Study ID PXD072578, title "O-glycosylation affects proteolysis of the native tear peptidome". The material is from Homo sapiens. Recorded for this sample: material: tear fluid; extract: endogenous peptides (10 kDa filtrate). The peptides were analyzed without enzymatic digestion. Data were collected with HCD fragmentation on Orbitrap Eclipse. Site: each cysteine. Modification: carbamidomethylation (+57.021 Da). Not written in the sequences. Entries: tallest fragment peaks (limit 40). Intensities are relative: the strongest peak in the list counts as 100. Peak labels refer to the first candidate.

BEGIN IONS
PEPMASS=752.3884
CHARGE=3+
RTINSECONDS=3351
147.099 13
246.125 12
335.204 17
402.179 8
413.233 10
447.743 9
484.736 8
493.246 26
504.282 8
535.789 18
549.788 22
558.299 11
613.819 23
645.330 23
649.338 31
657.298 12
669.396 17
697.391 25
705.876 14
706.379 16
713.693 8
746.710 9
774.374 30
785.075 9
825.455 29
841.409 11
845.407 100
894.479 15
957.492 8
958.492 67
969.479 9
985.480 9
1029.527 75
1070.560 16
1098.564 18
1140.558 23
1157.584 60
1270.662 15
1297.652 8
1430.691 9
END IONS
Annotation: 845.407 is y8, 1029.527 is y10, 958.492 is y9, 1157.584 is y11, 649.338 is b11++, 774.374 is y7, 825.455 is b7, 493.246 is b8++, 697.391 is b6, 645.330 is y6, 1140.558 is y11-NH3, 613.819 is b10++, 549.788 is b9++, 1098.564 is b9, 669.396 is a6, 706.379 is b12++ iso1, 1270.662 is y12, 705.876 is b12++, 413.233 is b7++, 985.480 is b8, 1430.691 is y13, 746.710 is p-NH3+++, 484.736 is b8-NH3++, 402.179 is internal IQC, 957.492 is a8, 1297.652 is b11
Leading candidate: KRDSPIQCIQAIAENRADAV
Probability correct: 90%
PTMs: only the fixed ones | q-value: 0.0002 | Source protein: Lactotransferrin (LTF, P02788) | Residues: 57-76 | Species: Homo sapiens | Observed mass: 2254.143 Da